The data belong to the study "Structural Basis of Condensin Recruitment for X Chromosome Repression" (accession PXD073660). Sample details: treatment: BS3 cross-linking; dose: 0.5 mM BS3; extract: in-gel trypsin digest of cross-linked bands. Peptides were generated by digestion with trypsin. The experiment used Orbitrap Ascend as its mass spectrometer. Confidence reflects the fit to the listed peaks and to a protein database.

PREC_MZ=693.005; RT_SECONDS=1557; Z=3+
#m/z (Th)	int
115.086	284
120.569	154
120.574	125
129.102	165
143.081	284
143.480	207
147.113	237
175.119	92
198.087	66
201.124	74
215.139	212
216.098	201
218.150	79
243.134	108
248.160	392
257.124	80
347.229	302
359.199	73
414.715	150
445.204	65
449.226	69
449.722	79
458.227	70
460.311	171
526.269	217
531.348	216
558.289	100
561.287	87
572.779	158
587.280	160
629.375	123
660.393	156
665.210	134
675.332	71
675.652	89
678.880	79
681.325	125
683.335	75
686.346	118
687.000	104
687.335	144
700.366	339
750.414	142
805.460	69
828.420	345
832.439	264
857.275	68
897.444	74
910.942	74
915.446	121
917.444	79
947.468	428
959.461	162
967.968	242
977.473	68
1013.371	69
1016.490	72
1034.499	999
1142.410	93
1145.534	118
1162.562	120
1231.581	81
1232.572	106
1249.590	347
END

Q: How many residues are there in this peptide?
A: 19 residues long.

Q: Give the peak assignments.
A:
147.11 y(1) +K
248.16 y(2) +T
347.23 y(3) +V
460.31 y(4) +L
531.35 y(5) +A
660.39 y(6) +E
832.44 y(7) +D[Carbamidomethyl]
947.47 y(8) +D
1034.50 y(9) +S
1162.56 y(10) +Q
1249.59 y(11) +S
910.94 y(16)++
967.97 y(17)++ +N
143.08 b(2) +AA
257.12 b(3) +N
587.28 b(6) +SKD
700.37 b(7) +I
828.42 b(8) +Q
414.72 b(8)++
915.45 b(9) +S
458.23 b(9)++
129.10 y(1)-H2O
1016.49 y(9)-H2O
1145.53 y(10)-NH3
572.78 y(10)-H2O++
1231.58 y(11)-H2O
1232.57 y(11)-NH3
959.46 y(17)-NH3++
683.34 b(7)-NH3
897.44 b(9)-H2O
449.23 b(9)-H2O++
449.72 b(9)-NH3++
115.09 a(2)
687.00 p-H2O+++
687.34 p-NH3+++
198.09 int. QS-H2O
201.12 int. VT
216.10 int. QS
445.20 int. NSKD

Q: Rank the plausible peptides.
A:
- AANSKDIQSQSDD[Carbamidomethyl]EALVTK: fairly high, 85%

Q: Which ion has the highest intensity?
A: You are looking at y(9) at m/z 1034.499, which corresponds to the last 9 residues (SDDEALVTK), charge 1+.